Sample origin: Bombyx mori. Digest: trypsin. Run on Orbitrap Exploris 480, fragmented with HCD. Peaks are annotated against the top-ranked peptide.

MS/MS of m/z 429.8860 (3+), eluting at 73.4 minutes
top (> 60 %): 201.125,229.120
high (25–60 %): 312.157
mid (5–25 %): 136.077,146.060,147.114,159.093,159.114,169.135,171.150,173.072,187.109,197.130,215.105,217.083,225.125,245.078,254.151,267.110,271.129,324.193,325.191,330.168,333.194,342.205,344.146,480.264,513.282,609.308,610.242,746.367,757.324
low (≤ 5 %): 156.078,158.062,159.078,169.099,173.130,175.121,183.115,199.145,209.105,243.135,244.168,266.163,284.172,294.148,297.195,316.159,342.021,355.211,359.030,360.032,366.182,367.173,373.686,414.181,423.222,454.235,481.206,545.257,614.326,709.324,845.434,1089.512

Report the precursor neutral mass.
It comes to 1286.636 Da, via (m/z − 1.00728) × 3.

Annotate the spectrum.
147.114 y1
333.194 y2
480.264 y3
609.308 y4
746.367 y5
373.686 y5^2
845.434 y6
423.222 y6^2
1089.512 y8
545.257 y8^2
199.145 b2
171.150 a2
159.093 imm W

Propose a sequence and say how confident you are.
VVDEVHEFWK
Probability correct: 99%

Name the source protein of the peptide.
Inorganic pyrophosphatase (A0A8R2AGM7), residues 264 to 273; it is shared, with other genes numbering 1.